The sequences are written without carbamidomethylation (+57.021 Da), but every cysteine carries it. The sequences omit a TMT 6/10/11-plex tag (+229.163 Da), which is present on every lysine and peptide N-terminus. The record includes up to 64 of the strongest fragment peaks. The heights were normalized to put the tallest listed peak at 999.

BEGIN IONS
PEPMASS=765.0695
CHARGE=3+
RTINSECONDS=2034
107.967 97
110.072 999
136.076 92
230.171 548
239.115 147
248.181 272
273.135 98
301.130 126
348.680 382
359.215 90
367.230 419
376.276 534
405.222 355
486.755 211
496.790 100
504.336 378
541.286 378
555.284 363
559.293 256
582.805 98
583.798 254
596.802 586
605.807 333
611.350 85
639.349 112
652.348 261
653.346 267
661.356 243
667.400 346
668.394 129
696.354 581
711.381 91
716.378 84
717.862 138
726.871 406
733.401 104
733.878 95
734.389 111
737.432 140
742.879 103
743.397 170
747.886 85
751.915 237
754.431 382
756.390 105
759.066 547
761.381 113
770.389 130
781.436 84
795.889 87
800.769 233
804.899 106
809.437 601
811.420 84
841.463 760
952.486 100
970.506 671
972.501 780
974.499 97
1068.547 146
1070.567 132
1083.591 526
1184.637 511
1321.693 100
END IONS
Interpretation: EAEHLYHTLESSYQK - 0.99
Calculated mass: 2292.1792 Da
Error: +3.3 ppm
Backbone bonds with an ion: 13 of 14
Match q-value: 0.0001
Protein match: Cytoplasmic linker associated protein 1 (Clasp1, F1LNQ9)
Protein positions: 520-534
Protein's organism: Rattus norvegicus
Neutral mass: 2292.187 Da
Peak assignments: {"imm(H)": 110.072, "imm(Y)": 136.076, "tag ion": 230.171, "int HT": 239.115, "int YH-CO": 273.135, "int YH": 301.130, "b4++": 348.680, "b1": 359.215, "y1": 376.276, "b5++": 405.222, "b6++": 486.755, "y2": 504.336, "b3-H2O": 541.286, "b7++": 555.284, "b3": 559.293, "b8-H2O++": 596.802, "b8++": 605.807, "y9-H2O++": 652.348, "b9-H2O++": 653.346, "y9++": 661.356, "y3": 667.400, "b4": 696.354, "b10-H2O++": 717.862, "b10++": 726.871, "y10-H2O++": 733.878, "y10++": 742.879, "y4": 754.431, "p-H2O+++": 759.066, "b11-H2O++": 761.381, "b11++": 770.389, "a5": 781.436, "b12-H2O++": 804.899, "b5": 809.437, "y5": 841.463, "y6": 970.506, "b6": 972.501, "y7": 1083.591, "y8": 1184.637, "y9": 1321.693}

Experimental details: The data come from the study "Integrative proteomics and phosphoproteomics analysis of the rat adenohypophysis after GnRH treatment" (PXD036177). Material from Rattus norvegicus was analysed. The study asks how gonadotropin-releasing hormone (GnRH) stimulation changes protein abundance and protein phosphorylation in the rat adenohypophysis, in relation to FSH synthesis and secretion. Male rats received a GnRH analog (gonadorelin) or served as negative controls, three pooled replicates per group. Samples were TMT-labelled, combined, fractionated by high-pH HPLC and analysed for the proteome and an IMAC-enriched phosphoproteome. Sample conditions: material: adenohypophysis; multiplexed conditions: negative control and GnRH (gonadorelin) treated. For digestion, trypsin was used. The measurements used Q Exactive HF as the mass spectrometer and HCD for fragmentation.